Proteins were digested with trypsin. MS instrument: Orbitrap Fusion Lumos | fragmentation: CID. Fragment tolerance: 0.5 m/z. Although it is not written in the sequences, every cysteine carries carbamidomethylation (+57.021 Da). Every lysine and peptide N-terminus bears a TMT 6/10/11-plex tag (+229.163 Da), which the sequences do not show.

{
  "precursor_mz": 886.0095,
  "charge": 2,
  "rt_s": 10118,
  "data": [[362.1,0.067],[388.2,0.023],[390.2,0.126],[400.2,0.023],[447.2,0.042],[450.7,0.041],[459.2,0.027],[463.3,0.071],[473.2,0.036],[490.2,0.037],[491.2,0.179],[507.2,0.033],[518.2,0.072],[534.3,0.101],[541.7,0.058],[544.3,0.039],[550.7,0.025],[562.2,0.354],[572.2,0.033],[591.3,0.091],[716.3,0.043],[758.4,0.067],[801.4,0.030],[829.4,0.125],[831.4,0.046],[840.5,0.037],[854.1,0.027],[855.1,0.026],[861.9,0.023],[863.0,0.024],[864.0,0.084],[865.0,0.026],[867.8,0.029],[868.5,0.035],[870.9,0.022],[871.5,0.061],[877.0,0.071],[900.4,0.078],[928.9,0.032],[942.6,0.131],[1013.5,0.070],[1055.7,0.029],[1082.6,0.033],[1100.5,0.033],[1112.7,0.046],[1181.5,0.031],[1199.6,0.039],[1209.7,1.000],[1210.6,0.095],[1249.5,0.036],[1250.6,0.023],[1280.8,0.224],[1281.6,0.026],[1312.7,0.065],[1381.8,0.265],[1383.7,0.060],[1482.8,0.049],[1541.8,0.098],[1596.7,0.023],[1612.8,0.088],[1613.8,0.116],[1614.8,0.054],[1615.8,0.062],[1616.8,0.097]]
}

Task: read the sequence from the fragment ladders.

Precursor at m/z 886.0095 and 2+, hence neutral mass 1770.004 Da.

Here is the y series, read from the C-terminus and starting from water plus a proton (19.018):
y ion 388.2: +369.2 = residues not identified by this step
y ion 459.2: +71.0 = A
y ion 572.2: +113.0 = L/I
y ion 758.4: +186.2 = a gap that could be W, or A + D, or E + G, or S + V
y ion 871.5: +113.1 = L/I
y ion 942.6: +71.1 = A
y ion 1055.7: +113.1 = L/I
y ion 1112.7: +57.0 = G
y ion 1209.7: +97.0 = P
y ion 1280.8: +71.1 = A
y ion 1381.8: +101.0 = T
Between the last y ion and the whole peptide (MH+): 389.2 = C(+57.02) with the terminal +229.16

Take a proton (1.007) as the start and read the b series from the N-terminus:
b1 390.2: +389.2 = C(+57.02) with the terminal +229.16
b2 491.2: +101.0 = T
b3 562.2: +71.0 = A
b5 716.3: +154.1 = a gap that could be G + P
b6 829.4: +113.1 = L/I
b7 900.4: +71.0 = A
b8 1013.5: +113.1 = L/I
b9 1100.5: +87.0 = S
b10 1199.6: +99.1 = V
b11 1312.7: +113.1 = L/I
b12 1383.7: +71.0 = A
b13 1482.8: +99.1 = V
b ion 1596.7: +113.9 = a mass that would fit N, or G + G
Taking water and the last b ion from MH+ leaves 156.3 = R

These singly charged ions give only part of the sequence: CTAPGLALSVLAV<113.9>R. L = Leu or Ile.

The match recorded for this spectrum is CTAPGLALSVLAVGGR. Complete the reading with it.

- GG: calculated 114.043, observed 113.9
The peptide's calculated mass is 1770.002 Da.

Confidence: high, 99%
Annotation: 1209.7 = y13; 562.2 = b3; 1381.8 = y15; 1280.8 = y14; 491.2 = b2; 942.6 = y10; 390.2 = b1; 829.4 = b6; 534.3 = a3; 1210.6 = y13 13C; 900.4 = b7; 877.0 = prec-H2O^2; 463.3 = a2; 1013.5 = b8; 758.4 = y8; 362.1 = a1; 1312.7 = b11; 871.5 = y9; 1383.7 = b12; 1482.8 = b13; 1112.7 = y12; 716.3 = b5; 1199.6 = b10; 544.3 = b3-H2O; 473.2 = b2-H2O; 1100.5 = b9; 1082.6 = b9-H2O; 572.2 = y6; 1181.5 = b10-H2O; 801.4 = a6; 1055.7 = y11; 459.2 = y5; 1281.6 = y14 13C; 388.2 = y4; 1596.7 = b15